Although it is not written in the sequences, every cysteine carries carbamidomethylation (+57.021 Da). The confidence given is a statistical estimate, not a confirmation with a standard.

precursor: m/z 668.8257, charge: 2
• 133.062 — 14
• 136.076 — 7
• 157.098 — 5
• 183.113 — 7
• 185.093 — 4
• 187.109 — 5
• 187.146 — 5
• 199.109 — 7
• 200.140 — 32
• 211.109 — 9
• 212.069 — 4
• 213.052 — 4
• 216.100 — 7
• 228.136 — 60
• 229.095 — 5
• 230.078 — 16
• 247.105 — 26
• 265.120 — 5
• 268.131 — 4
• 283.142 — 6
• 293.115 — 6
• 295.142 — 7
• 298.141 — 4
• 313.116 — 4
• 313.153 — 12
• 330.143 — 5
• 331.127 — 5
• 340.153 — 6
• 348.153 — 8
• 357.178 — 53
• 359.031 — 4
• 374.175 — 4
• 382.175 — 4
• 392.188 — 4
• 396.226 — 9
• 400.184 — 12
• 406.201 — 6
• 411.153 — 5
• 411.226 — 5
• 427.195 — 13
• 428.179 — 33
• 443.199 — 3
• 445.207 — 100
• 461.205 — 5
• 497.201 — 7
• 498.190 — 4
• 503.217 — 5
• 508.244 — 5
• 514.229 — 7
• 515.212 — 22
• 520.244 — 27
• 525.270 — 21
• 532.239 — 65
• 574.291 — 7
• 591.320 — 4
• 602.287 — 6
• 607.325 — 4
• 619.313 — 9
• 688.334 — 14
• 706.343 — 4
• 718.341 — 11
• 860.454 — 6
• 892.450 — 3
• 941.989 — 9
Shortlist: {"NLEYVSVSPTNN": "99%"}
Modified residues: none | Theoretical neutral mass: 1335.6307 Da | Precursor error: +4.6 ppm | Matched intensity: 82% | Protein match: SLAM family member 6 (SLAMF6, Q96DU3) | Residues: 271-282 | Taxon: Homo sapiens | Neutral mass: 1335.637 Da | Order not fixed by the main ion series: N1-L2
Peak identities: {"133.062": "y1", "247.105": "y2", "348.153": "y3", "445.207": "y4", "532.239": "y5", "718.341": "y7", "228.136": "b2", "357.178": "b3", "520.244": "b4", "619.313": "b5", "706.343": "b6", "892.450": "b8", "229.095": "y2-H2O", "230.078": "y2-NH3", "330.143": "y3-H2O", "331.127": "y3-NH3", "427.195": "y4-H2O", "428.179": "y4-NH3", "514.229": "y5-H2O", "515.212": "y5-NH3", "211.109": "b2-NH3", "340.153": "b3-NH3", "503.217": "b4-NH3", "602.287": "b5-NH3", "688.334": "b6-H2O", "200.140": "a2", "591.320": "a5", "157.098": "int(SP-CO)", "185.093": "int(SP)", "187.109": "int(VS)", "199.109": "int(PT)", "216.100": "int(TN)", "265.120": "int(EY-CO)", "293.115": "int(EY)", "295.142": "int(PTN-H2O)", "313.153": "int(PTN)", "400.184": "int(SPTN)", "406.201": "int(LEY)", "136.076": "immonium Y"}

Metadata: Sampled organism(s): Homo sapiens. Fragmentation | HCD.